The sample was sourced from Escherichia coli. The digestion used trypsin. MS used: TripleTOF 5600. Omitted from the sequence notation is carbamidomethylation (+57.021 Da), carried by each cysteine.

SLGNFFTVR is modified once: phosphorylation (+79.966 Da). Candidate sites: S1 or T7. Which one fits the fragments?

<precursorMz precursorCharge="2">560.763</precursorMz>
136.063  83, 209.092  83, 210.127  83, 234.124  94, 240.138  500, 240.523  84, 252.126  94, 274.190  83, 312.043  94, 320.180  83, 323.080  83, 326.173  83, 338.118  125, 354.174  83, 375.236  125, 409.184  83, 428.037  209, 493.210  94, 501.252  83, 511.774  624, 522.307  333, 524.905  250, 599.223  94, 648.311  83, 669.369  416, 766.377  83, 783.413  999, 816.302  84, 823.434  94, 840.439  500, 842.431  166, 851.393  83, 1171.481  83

What is seen for y5 at 669.369, y6 at 783.413 and y7 at 840.439 fits S1 and does not fit T7. Modified at S1: S[+79.9663]LGNFFTVR.

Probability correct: 99%
What each peak is: b3-H3PO4 (240.14); y2 (274.19); b4-H3PO4 (354.17); y3 (375.24); b5-H3PO4 (501.25); precursor-H3PO4 2+ (511.77); y4 (522.31); b5 (599.22); b6-H3PO4 (648.31); y5 (669.37); y6-NH3 (766.38); y6 (783.41); y7 (840.44)